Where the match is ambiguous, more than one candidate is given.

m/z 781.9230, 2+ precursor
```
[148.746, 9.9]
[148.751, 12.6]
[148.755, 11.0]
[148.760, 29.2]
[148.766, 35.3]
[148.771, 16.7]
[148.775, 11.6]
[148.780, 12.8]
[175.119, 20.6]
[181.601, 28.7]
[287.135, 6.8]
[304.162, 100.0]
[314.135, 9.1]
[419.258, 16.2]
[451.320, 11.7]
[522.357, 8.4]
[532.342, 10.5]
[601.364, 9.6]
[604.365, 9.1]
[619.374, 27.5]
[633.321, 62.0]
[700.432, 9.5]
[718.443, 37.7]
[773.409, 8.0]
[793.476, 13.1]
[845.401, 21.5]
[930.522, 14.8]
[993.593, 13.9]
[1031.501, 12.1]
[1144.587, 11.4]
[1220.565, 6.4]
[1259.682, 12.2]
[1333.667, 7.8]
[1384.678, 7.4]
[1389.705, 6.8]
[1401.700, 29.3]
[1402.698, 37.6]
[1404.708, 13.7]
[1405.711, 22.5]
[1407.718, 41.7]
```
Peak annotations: 175.119 [y1 +R], 304.162 [y2 +E], 633.321 [y5 +TID], 845.401 [y7 +PD], 1031.501 [y9 +SV], 1144.587 [y10 +L], 419.258 [b1 +[+304.2071]-N], 532.342 [b2 +L], 619.374 [b3 +S], 718.443 [b4 +V], 930.522 [b6 +PD], 1259.682 [b9 +TID], 287.135 [y2-NH3], 601.364 [b3-H2O], 700.432 [b4-H2O], 773.409 [precursor-NH3 2+], 314.135 [PDT internal]
Match: [+304.2071]-NLSVPDTIDER
Confidence: 99%
Elemental formula: C60[13C]7H112N16[15N]2O24
Share of listed intensity explained: 50%
Cleavages seen: 7 of 10

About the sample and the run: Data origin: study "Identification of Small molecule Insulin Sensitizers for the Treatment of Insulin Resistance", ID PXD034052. organism=Mus musculus. Recorded for this sample: multiplex: pooled TMTpro-16plex channels of mixed experimental conditions. The proteins had been digested by trypsin. Mass spectrometer Orbitrap Eclipse, fragmentation HCD.